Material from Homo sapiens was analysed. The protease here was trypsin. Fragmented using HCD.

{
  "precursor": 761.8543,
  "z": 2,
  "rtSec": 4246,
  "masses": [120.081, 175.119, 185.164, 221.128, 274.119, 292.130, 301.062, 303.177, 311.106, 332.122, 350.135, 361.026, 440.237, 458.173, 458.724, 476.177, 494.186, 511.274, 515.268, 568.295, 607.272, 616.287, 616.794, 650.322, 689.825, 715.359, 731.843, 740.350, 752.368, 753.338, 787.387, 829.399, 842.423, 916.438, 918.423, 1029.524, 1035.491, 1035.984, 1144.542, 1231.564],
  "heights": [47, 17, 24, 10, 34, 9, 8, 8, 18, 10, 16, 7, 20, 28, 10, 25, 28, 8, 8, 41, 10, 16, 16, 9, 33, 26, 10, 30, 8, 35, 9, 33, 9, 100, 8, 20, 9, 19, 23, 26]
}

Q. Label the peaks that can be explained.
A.
y1 175.119
y2 303.177
y3 440.237
y4 511.274
y5 568.295
y6 715.359
y7 829.399
y8 916.438
y8²⁺ 458.724
y9 1029.524
y9²⁺ 515.268
y10 1144.542
y11 1231.564
y11²⁺ 616.287
y12²⁺ 689.825
b2 292.130
b4 494.186
b5 607.272
b2-H2O 274.119
b4-H2O 476.177
precursor-NH3²⁺ 753.338
internal-FSD-H2O 332.122
internal-FSD 350.135
F immonium 120.081
y11²⁺+i 616.794

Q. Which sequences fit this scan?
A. [Carbamyl]-TFSDISNFGAHQR (99%)

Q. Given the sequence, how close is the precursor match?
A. That is an error of -1.3 ppm, since the calculated m/z is 761.8553.

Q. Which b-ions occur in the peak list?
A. b2, b4 and b5.